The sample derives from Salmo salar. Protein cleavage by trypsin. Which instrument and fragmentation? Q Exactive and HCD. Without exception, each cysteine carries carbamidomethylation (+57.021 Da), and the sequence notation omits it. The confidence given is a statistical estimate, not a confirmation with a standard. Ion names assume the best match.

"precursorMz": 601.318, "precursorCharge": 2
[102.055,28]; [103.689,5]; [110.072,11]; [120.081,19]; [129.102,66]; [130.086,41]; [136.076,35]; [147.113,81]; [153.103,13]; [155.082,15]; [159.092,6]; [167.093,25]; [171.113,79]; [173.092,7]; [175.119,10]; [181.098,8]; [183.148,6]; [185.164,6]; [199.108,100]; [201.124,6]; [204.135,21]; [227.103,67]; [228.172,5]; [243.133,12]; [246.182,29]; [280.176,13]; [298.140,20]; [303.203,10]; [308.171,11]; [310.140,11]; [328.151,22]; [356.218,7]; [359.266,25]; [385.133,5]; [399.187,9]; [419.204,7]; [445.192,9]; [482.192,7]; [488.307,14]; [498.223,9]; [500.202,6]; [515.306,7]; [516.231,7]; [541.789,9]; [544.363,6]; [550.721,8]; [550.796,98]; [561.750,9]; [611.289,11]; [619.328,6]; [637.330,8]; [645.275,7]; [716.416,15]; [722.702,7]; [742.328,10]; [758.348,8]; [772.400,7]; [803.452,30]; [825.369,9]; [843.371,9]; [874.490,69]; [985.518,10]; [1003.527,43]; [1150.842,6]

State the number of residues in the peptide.
Number of residues: 11.

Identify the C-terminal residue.
K, that is, lysine.

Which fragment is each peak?
| m/z | ion |
|---|---|
| 102.06 | Imm-E |
| 129.10 | y1-H2O |
| 130.09 | y1-NH3 |
| 147.11 | y1 |
| 171.11 | a2 |
| 181.10 | b2-H2O |
| 199.11 | b2 |
| 227.10 | int PE |
| 228.17 | y2-H2O |
| 243.13 | int LE |
| 246.18 | y2 |
| 298.14 | int PEA |
| 310.14 | b3-H2O |
| 328.15 | b3 |
| 356.22 | int LEL |
| 359.27 | y3 |
| 399.19 | b4 |
| 445.19 | int SDLE |
| 488.31 | y4 |
| 500.20 | int PEASD |
| 541.79 | y10-H2O++ |
| 550.80 | y10++ |
| 716.42 | y6 |
| 803.45 | y7 |
| 825.37 | b8-H2O |
| 843.37 | b8 |
| 874.49 | y8 |
| 985.52 | y9-H2O |
| 1003.53 | y9 |

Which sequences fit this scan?
  TPEASDLELVK [0.99]

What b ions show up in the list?
b2, b3, b4 and b8.

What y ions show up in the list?
y1, y2, y3, y4, y6, y7, y8, y9 and y10.